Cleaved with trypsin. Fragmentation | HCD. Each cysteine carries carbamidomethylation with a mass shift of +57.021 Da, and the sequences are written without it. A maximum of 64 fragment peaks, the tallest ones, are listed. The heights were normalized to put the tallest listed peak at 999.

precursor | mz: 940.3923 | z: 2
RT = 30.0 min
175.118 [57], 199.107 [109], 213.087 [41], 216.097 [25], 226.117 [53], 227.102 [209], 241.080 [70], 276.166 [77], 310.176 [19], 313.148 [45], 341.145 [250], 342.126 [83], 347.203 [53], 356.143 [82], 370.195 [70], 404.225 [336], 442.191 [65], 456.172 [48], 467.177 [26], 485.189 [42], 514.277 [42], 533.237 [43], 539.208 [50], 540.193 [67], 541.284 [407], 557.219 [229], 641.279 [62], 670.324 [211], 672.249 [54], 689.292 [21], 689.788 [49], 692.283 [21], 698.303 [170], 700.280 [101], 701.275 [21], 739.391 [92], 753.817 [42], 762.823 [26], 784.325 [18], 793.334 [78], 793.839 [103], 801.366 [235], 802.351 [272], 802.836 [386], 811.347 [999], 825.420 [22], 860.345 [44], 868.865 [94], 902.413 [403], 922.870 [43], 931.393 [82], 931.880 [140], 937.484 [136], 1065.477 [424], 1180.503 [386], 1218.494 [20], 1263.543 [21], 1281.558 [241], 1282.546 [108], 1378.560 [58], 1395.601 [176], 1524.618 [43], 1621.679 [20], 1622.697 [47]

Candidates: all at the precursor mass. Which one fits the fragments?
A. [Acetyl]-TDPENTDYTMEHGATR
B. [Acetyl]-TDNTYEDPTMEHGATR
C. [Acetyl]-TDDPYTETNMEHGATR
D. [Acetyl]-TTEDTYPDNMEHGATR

[Acetyl]-TDPENTDYTMEHGATR, candidate A. Matches (b and y ions) = 23 for A, 11 for B, 10 for C and 9 for D.

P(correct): 0.99
Annotated peaks: y1+ 175.118, internal PE-CO 199.107, internal DP 213.087, internal NT 216.097, internal PE 227.102, b2-H2O+ 241.080, y2+ 276.166, internal PEN 341.145, y3+ 347.203, b3+ 356.143, y4+ 404.225, internal PENT 442.191, internal DPEN 456.172, b4-H2O+ 467.177, b4+ 485.189, y9++ 533.237, y5+ 541.284, internal PENTD 557.219, y11++ 641.279, y6+ 670.324, y12-H2O++ 689.292, y12-NH3++ 689.788, y12++ 698.303, b6+ 700.280, y13-H2O++ 753.817, y13++ 762.823, y7+ 801.366, y14-H2O++ 802.351, y14-NH3++ 802.836, y14++ 811.347, y15-NH3++ 860.345, y15++ 868.865, y8+ 902.413, prec-H2O++ 931.393, prec-NH3++ 931.880, y9+ 1065.477, y10+ 1180.503, y11-H2O+ 1263.543, y11+ 1281.558, y12-NH3+ 1378.560, y12+ 1395.601, y13+ 1524.618, y14+ 1621.679